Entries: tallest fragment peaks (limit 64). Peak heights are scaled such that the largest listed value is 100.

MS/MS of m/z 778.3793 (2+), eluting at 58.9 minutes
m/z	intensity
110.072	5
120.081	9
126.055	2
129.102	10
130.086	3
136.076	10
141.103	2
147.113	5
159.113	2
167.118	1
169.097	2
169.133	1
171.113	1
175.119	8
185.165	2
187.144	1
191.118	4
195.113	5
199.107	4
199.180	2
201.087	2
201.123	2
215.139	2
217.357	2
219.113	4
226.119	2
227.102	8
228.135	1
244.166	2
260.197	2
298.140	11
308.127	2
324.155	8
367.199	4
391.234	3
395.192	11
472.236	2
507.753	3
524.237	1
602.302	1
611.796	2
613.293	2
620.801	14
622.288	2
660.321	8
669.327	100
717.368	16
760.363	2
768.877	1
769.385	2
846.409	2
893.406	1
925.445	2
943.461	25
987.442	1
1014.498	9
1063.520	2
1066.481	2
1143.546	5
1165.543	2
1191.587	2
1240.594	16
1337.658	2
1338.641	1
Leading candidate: FAPPEAPEPW(ox)SGVR 65%; FAPPEAPEP(ox)WSGVR 5%
Neutral mass: 1554.744 Da
Assignments (top candidate):
669.327: y(12)++
943.461: y(8)+
717.368: y(6)+
1240.594: y(11)+
620.801: y(11)++
395.192: APPE internal
298.140: PEA internal
120.081: F immonium
1014.498: y(9)+
227.102: PE internal
660.321: y(12)-H2O++
324.155: PPE internal
175.119: y(1)+
1143.546: y(10)+
195.113: PP internal
199.107: PE-CO internal
191.118: a(2)+
219.113: b(2)+
507.753: y(9)++
1337.658: y(12)+
472.236: y(8)++
613.293: b(6)+
169.097: AP internal
611.796: y(11)-H2O++
925.445: y(8)-H2O+
141.103: AP-CO internal
201.087: EA internal
846.409: y(7)+
167.118: PP-CO internal
524.237: PEAPE internal
602.302: y(5)-H2O+

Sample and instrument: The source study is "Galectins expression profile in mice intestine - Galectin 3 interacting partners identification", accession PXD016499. The analysed material came from Mus musculus. Recorded for this sample: strain: C57BL/6; material: jejunum enterocytes. Digestion enzyme: trypsin. Ion dissociation was performed by HCD.